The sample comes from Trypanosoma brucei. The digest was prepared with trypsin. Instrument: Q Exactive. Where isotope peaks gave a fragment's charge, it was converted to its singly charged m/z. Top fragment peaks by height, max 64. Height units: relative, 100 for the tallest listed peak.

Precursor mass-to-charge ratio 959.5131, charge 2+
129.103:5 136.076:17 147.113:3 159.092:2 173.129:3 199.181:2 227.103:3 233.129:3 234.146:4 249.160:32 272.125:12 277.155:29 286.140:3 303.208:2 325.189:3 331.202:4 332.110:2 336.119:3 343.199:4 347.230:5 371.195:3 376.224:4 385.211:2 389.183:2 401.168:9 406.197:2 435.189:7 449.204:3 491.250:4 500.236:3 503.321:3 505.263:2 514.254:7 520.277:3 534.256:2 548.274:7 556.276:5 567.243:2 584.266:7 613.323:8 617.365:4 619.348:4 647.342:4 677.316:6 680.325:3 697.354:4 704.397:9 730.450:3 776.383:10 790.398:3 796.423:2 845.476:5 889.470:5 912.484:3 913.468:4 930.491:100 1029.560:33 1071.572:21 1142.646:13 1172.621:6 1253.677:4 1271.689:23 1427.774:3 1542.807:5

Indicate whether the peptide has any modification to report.
Nope.

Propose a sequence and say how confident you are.
YIVDGVEIVPESNGVLSK
Est. probability: 0.99

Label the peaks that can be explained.
147.113: y1+; 234.146: y2+; 347.230: y3+; 503.321: y5+; 617.365: y6+; 704.397: y7+; 930.491: y9+; 1029.560: y10+; 1142.646: y11+; 1271.689: y12+; 1427.774: y14+; 1542.807: y15+; 277.155: b2+; 376.224: b3+; 491.250: b4+; 548.274: b5+; 647.342: b6+; 776.383: b7+; 889.470: b8+; 129.103: y1-H2O+; 912.484: y9-H2O+; 913.468: y9-NH3+; 1253.677: y12-H2O+; 249.160: a2+; 520.277: a5+; 619.348: a6+; 227.103: PE internal; 272.125: VDG internal; 286.140: GVE internal; 371.195: VDGV internal; 385.211: IVDG internal; 401.168: DGVE internal; 584.266: PESNGV internal; 136.076: Y immonium

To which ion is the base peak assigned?
The ion at m/z 930.491 is y9+, corresponding to the last 9 residues (PESNGVLSK), charge 1+.

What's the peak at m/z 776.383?
The peak at m/z 776.383 is the ion b7+, which here means the first 7 residues (YIVDGVE), charge 1+.

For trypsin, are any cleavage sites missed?
The peptide contains none.